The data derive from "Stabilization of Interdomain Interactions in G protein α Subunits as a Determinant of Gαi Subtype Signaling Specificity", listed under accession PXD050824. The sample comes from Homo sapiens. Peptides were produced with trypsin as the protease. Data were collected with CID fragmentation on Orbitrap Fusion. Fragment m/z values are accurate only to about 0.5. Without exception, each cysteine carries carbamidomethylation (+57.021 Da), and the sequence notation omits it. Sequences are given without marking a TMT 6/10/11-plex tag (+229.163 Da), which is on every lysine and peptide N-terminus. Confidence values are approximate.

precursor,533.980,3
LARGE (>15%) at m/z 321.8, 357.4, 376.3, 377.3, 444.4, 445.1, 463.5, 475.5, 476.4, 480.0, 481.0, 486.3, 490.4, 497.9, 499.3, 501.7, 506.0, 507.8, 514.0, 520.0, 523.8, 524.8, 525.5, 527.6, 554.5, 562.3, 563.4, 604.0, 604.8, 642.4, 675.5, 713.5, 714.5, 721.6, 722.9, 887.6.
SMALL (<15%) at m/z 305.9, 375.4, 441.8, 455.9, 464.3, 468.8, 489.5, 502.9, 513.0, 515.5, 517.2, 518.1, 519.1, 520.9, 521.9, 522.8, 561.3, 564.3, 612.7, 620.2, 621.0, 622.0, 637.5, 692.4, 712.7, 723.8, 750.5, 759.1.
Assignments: 444.4: y6++ | 520.0: b8++ | 376.3: y1 | 563.4: b9++ | 463.5: b7++ | 713.5: b5 | 562.3: y3 | 554.5: b9-H2O++ | 357.4: b5++ | 475.5: y2 | 714.5: b5 iso1 | 642.4: b4 | 480.0: y7++ | 675.5: y4 | 486.3: a2 | 321.8: b4++ | 887.6: y6 | 515.5: y8++ | 612.7: y10++ or b10++
Shortlist:
1) FHGAAPDISVK	0.99
Modified residues: only the fixed ones; Formula: C68[13C]8H120N16[15N]2O19; Share of listed intensity explained: 54%; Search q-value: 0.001; Organism: Homo sapiens